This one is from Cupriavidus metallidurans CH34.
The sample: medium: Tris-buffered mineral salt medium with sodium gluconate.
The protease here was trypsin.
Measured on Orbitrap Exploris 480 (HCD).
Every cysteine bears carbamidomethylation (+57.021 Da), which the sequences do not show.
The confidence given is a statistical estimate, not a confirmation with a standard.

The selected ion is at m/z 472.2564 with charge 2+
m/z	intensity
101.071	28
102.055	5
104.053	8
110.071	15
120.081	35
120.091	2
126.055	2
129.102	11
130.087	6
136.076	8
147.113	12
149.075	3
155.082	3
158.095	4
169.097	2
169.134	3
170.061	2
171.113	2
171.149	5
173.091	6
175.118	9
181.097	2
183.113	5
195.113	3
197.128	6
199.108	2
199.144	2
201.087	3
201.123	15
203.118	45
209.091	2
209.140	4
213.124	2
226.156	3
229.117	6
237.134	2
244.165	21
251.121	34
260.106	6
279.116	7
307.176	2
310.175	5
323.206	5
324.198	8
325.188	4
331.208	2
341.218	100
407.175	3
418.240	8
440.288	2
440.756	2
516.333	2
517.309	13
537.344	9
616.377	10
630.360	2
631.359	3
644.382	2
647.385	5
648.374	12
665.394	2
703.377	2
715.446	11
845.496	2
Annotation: 147.113 = y1 +K; 244.165 = y2 +P; 341.218 = y3 +P; 440.288 = y4 +V; 537.344 = y5 +P; 665.394 = y6 +Q; 279.116 = b2 +FM; 407.175 = b3 +Q; 129.102 = y1-H2O; 130.087 = y1-NH3; 226.156 = y2-H2O; 323.206 = y3-H2O; 648.374 = y6-NH3; 251.121 = a2; 169.134 = PV-CO internal; 195.113 = PP internal; 197.128 = PV internal; 260.106 = MQ internal; 325.188 = QPV internal; 101.071 = imm(Q); 104.053 = imm(M); 120.081 = imm(F)
Top candidate: FMQPVPPK [very high, 99%]
Theoretical neutral mass: 942.4997 Da | Mass error: -1.5 ppm | From protein: Glutamate and aspartate transporter subunit periplasmic-binding component of ABC superfamily (gltI, Q1LRE1) | Species: Cupriavidus metallidurans | Residues the ladder does not order: F1-M2